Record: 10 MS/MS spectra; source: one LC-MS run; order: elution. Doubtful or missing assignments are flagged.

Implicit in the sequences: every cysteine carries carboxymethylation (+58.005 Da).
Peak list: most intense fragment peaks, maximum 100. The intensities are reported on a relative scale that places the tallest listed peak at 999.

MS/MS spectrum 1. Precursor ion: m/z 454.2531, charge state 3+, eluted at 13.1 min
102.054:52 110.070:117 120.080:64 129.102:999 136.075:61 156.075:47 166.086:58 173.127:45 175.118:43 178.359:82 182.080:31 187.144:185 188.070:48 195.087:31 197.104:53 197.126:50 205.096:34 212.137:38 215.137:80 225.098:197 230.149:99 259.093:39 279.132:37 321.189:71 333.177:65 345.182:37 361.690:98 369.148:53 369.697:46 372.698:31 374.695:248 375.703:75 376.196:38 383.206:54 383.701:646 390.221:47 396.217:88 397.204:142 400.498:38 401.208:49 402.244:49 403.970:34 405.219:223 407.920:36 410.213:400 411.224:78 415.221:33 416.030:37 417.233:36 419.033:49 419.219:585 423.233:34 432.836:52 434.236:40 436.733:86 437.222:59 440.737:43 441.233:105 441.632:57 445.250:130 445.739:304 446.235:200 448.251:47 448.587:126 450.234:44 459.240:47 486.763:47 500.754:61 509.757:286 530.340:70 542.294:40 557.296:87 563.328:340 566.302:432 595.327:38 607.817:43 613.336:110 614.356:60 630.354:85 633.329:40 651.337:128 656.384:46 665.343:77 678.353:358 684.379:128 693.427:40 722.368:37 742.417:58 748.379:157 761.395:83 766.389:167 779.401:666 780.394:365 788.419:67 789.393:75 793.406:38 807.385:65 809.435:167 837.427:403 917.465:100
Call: TKLTEEEKNRL
Confidence: 0.90
Runners-up: none
Theoretical neutral mass: 1359.7358 Da
Matched intensity: 13%
What each peak is:
102.05	Imm-E
212.14	b2-H2O
230.15	b2
321.19	y5-H2O++
402.24	y3
448.25	prec-H2O+++
450.23	y7-H2O++
459.24	y7++
500.75	y8-H2O++
509.76	y8++
530.34	y4
557.30	y9-H2O++
566.30	y9++
630.35	y10++
788.42	y6
917.47	y7

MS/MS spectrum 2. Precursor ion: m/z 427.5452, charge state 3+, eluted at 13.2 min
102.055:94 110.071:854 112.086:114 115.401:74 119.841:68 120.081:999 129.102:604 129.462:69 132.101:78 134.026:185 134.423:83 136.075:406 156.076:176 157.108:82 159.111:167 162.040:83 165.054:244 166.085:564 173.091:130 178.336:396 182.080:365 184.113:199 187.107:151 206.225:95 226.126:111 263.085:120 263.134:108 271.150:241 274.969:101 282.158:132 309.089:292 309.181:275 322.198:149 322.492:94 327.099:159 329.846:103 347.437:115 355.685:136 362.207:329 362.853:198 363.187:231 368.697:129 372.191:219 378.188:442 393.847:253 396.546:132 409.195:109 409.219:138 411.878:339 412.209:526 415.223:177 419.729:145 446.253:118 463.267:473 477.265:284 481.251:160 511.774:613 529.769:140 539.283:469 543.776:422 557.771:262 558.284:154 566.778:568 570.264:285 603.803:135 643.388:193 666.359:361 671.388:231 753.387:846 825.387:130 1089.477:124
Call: RNPSDRKVCF selected as M+1
Confidence: 0.90
Runners-up: none
Theoretical neutral mass: 1278.6139 Da
Matched intensity: 20%
What each peak is:
112.09	Imm-R-NH3
120.08	Imm-F
166.09	y1
271.15	b2
309.09	y2-H2O
327.10	y2
355.69	y5++
477.27	b8++
557.77	b9++
570.26	b5
825.39	y6

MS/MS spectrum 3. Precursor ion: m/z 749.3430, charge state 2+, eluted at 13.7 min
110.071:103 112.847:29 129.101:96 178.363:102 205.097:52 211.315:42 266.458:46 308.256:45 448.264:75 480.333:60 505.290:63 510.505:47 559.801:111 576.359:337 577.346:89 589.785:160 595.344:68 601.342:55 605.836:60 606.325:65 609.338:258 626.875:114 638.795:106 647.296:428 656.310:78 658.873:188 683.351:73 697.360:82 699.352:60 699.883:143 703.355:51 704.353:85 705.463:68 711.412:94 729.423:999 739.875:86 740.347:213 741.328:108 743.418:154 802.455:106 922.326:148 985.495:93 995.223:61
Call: RYKKPECQSDW
Confidence: 0.99
Runners-up: none
Theoretical neutral mass: 1496.6718 Da
Matched intensity: 30%
What each peak is:
205.10	y1
448.26	b3
576.36	b4
589.79	b9++
638.80	b10-NH3++
647.30	b10++
740.35	prec-H2O++
802.46	b6
922.33	y7

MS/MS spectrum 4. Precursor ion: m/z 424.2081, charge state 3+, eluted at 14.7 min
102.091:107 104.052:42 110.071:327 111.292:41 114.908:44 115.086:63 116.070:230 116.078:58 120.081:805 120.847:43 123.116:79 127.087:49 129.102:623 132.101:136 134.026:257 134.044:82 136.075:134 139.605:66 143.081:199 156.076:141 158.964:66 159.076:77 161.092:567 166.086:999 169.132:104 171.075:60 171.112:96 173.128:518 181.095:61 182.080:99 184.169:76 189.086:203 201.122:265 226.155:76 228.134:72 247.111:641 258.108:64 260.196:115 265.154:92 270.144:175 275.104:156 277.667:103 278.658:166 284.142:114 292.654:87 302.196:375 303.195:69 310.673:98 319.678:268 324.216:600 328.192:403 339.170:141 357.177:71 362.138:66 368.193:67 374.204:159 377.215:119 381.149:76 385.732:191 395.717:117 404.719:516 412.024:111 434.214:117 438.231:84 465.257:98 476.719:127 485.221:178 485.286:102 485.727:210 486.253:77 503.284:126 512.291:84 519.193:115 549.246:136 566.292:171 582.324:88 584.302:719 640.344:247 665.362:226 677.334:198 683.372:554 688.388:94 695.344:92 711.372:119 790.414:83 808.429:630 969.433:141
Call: TSLCPAHQDKL
Confidence: 0.99
Runners-up: none
Theoretical neutral mass: 1269.6023 Da
Matched intensity: 26%
What each peak is:
110.07	Imm-H
132.10	y1
161.09	a2
171.08	b2-H2O
189.09	b2
260.20	y2
362.14	internal SLC
381.15	internal HQD
395.72	y7-H2O++
404.72	y7++
434.21	internal PAHQ
476.72	y8-NH3++
485.22	y8++
485.73	y8++ 13C
486.25	y4-NH3
503.28	y4
640.34	y5
677.33	internal PAHQDK
711.37	y6
790.41	y7-H2O
808.43	y7
969.43	y8

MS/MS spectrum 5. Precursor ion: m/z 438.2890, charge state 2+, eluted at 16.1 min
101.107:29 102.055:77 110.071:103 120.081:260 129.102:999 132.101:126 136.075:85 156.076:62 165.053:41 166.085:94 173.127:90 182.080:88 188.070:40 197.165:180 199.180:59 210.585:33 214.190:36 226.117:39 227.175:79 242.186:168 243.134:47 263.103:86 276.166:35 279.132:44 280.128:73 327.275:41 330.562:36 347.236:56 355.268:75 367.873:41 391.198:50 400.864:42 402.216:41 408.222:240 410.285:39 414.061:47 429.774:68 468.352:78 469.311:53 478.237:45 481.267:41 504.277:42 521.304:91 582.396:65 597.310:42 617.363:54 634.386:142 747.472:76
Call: KIIIKNF
Confidence: 0.99
Runners-up: none
Theoretical neutral mass: 874.5640 Da
Matched intensity: 40%
What each peak is:
101.11	a1
120.08	Imm-F
166.09	y1
214.19	a2
242.19	b2
263.10	y2-NH3
280.13	y2
327.28	a3
347.24	b6-NH3++
355.27	b3
391.20	y3-NH3
408.22	y3
429.77	prec-NH3++
468.35	b4
469.31	internal IIKN
504.28	y4-NH3
521.30	y4
617.36	y5-NH3
634.39	y5
747.47	y6

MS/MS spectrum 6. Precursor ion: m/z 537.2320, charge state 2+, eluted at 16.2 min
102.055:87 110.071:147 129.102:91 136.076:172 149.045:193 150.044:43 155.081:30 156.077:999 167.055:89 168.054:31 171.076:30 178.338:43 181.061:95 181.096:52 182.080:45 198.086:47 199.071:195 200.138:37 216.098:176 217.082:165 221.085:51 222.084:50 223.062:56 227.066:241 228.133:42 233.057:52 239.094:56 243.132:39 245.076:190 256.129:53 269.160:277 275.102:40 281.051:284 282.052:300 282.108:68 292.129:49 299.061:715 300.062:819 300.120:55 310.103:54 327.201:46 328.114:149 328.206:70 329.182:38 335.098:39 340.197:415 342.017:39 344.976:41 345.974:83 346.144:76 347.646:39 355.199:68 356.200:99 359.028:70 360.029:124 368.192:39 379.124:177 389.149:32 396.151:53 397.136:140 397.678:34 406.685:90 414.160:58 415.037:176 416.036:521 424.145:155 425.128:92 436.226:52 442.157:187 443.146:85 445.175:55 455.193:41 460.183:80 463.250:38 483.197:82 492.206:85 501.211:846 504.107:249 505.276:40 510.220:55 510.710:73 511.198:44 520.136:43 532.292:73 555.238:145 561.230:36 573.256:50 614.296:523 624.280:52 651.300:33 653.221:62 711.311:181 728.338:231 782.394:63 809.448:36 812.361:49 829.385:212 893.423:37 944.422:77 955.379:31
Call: EDTNLCAIH
Confidence: 0.99
Runners-up: none
Theoretical neutral mass: 1072.4495 Da
Matched intensity: 44%
What each peak is:
102.06	a1
110.07	Imm-H
156.08	y1
198.09	internal TN-H2O
200.14	internal NL-CO
216.10	internal TN
217.08	a2
227.07	b2-H2O
228.13	internal NL
233.06	internal CA
245.08	b2
269.16	y2
328.11	b3-H2O
329.18	internal TNL
340.20	y3
346.14	internal LCA
389.15	internal NLC
406.69	y7-NH3++
442.16	b4-H2O
460.18	internal NLCA
483.20	y4-H2O
501.21	y4
555.24	b5-H2O
573.26	b5
614.30	y5
711.31	y6-NH3
728.34	y6
812.36	y7-NH3
829.39	y7

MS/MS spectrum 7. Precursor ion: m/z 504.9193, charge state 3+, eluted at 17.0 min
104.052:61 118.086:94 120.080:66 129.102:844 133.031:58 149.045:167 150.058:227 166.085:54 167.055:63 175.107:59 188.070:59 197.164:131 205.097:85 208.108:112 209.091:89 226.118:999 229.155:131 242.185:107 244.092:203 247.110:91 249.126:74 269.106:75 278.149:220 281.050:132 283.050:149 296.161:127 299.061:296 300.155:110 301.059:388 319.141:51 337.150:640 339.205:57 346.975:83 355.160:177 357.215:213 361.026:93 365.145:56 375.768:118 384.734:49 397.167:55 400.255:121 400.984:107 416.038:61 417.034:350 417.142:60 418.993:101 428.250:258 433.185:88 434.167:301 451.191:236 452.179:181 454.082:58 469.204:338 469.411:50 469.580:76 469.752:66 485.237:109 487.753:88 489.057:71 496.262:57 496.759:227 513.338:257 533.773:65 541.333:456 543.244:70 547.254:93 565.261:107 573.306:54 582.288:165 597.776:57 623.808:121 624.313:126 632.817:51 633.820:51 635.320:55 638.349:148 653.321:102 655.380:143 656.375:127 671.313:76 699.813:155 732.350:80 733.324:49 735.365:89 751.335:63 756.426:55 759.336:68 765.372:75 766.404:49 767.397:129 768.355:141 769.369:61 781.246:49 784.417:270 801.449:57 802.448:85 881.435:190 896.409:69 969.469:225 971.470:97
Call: MHQPHQPLPPTVM
Confidence: 0.90
Runners-up: none
Theoretical neutral mass: 1511.7377 Da
Matched intensity: 10%
What each peak is:
104.05	Imm-M
150.06	y1
249.13	y2
269.11	b2
397.17	b3
485.24	b8++
533.77	b9++
582.29	b10++
623.81	b11-H2O++
624.31	b11-NH3++
632.82	b11++
759.34	b6
969.47	b8

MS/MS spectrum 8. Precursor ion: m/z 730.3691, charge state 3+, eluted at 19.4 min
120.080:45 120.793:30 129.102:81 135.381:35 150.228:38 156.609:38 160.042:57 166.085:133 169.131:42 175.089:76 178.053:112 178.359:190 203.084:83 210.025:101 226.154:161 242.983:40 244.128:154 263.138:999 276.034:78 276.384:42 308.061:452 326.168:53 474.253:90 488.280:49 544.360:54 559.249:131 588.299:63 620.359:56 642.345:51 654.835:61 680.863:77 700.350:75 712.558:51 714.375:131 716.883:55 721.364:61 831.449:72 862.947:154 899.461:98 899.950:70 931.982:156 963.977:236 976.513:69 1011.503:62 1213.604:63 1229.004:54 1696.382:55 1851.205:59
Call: MAPKHKEM[Oxidation]PFPKYPVEPF
Confidence: 0.75
Runners-up: MAPKH[Oxidation]KEMPFPKYPVEPF - 0.10; something else - 0.15
Positional isomers that this scan does not fully resolve.
What each peak is for the first candidate:
120.08	Imm-F
166.09	y1
175.09	a2
203.08	b2
263.14	y2
326.17	internal PVE
588.30	y5
714.38	internal PKYPVE
899.46	b15++
963.98	b16++
976.51	y8

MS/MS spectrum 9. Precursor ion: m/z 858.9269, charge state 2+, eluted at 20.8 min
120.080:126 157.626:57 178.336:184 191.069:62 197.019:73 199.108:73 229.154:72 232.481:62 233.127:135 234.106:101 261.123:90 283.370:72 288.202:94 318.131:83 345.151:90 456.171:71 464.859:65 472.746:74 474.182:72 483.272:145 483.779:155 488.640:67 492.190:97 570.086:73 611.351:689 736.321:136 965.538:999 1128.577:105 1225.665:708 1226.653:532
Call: SSTDTPYPGSLPPELR
Confidence: 0.90
Runners-up: none
Theoretical neutral mass: 1715.8366 Da
Matched intensity: 59%
What each peak is:
199.11	internal TP
233.13	internal PY-CO
261.12	internal PY
288.20	y2
318.13	internal TDT
474.18	b5-H2O
483.27	y9++
492.19	b5
611.35	y5
965.54	y9
1225.67	y11

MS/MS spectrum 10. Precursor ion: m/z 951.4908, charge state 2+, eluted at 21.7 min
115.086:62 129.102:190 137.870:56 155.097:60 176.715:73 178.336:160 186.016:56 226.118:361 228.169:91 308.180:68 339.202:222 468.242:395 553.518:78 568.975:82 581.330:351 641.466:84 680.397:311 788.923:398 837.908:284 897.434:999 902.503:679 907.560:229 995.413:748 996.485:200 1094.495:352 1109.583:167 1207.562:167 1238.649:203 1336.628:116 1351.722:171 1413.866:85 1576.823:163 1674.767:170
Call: KVPQLEIVPNS[Phospho]AEERL
Confidence: 0.80
Runners-up: something else - 0.20
What each peak is:
226.12	internal PQ
228.17	b2
339.20	internal PQL
468.24	internal PQLE
581.33	internal PQLEI
680.40	internal PQLEIV
788.92	y14-H3PO4++
837.91	y14++
897.43	y8-H3PO4
902.50	prec-H3PO4++
907.56	b8
995.41	y8
1094.50	y9
1109.58	y10-H3PO4
1207.56	y10
1238.65	y11-H3PO4
1336.63	y11
1351.72	y12-H3PO4
1576.82	y14-H3PO4

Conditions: Taxonomy: Homo sapiens. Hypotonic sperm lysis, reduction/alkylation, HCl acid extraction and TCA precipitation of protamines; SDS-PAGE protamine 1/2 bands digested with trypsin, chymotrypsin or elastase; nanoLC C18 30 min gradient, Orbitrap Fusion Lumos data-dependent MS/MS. Enzyme used for proteolysis: chymotrypsin. MS/MS acquired on Orbitrap Fusion Lumos.